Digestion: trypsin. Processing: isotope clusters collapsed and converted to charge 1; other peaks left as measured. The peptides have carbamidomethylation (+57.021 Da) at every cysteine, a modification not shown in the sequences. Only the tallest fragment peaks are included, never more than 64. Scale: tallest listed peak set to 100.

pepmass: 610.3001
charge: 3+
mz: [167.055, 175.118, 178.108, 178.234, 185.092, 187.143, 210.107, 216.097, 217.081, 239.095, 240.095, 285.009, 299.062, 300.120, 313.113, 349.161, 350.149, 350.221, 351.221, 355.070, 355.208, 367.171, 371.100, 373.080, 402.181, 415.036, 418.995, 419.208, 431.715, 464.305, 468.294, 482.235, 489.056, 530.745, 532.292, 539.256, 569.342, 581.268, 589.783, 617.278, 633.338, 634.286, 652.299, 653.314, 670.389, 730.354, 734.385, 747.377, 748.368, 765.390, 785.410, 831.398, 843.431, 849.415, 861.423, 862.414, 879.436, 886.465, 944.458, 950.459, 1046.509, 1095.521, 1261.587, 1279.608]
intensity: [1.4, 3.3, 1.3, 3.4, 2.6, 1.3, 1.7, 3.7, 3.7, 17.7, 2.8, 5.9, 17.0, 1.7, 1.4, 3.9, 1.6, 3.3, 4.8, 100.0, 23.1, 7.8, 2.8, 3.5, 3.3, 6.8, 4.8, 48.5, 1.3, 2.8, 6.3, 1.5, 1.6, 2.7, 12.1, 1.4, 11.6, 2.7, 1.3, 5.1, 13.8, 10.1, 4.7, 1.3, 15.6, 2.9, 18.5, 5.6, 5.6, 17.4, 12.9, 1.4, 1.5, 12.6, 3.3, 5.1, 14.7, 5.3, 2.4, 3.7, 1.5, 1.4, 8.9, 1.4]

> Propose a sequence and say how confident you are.
QTHPSTINTDTTIPM[Oxidation]R (99%)

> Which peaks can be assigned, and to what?
y1 175.118
y3-64^2+ 178.108
PS internal 185.092
y3^2+ 210.107
NT internal 216.097
TD internal 217.081
b3-18 349.161
b3-17 350.149
y3-64 355.208
b3 367.171
y3-17 402.181
y3 419.208
y4-64 468.294
b9-17^2+ 482.235
y4 532.292
b10-18^2+ 539.256
y5-64 569.342
b11-18^2+ 589.783
y5 633.338
b6-18 634.286
b6 652.299
y6-64 670.389
y6 734.385
b7-18 747.377
b7-17 748.368
b7 765.390
y7-64 785.410
y7-18 831.398
y7 849.415
b8-18 861.423
b8-17 862.414
b8 879.436
y8-64 886.465
y8 950.459
b10 1095.521
b12-18 1279.608